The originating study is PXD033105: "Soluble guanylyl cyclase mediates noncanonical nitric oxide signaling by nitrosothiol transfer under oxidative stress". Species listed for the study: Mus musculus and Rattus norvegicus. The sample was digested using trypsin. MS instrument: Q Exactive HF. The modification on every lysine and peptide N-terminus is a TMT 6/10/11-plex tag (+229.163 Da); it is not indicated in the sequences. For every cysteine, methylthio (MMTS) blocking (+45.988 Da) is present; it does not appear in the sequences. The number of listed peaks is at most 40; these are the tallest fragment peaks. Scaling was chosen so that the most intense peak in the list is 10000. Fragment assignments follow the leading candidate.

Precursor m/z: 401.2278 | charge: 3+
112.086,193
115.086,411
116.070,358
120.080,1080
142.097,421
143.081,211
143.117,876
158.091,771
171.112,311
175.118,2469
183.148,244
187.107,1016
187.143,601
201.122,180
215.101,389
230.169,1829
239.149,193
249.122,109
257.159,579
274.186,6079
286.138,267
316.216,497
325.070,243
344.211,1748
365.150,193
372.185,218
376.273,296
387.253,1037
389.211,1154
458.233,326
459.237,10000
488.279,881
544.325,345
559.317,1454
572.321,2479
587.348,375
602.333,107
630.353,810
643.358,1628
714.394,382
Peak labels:
112.09 imm. R-NH3
115.09 AA-CO internal
143.08 AA internal
143.12 AV-CO internal
158.09 y1-NH3
171.11 AV internal
175.12 y1
187.11 VD-CO internal
215.10 VD internal
230.17 intact tag
257.16 y2-NH3
274.19 y2
286.14 AVD internal
316.22 a1
344.21 b1
372.19 y3-NH3
389.21 y3
459.24 b2
488.28 y4
544.33 a3
559.32 y5
572.32 b3
630.35 y6
643.36 b4
714.39 b5
Top hit: NDLAAVDVR
Confidence in the match: almost certain, 99%
PTMs: only the fixed ones; Molecular formula: C48[13C]4H89N14[15N]O17; Monoisotopic mass: 1200.6665 Da; Precursor mass error: -4.1 ppm; Share of listed intensity explained: 87%; Bond coverage: 8 of 8; Observed mass: 1200.662 Da; Residues whose order the peaks leave open: none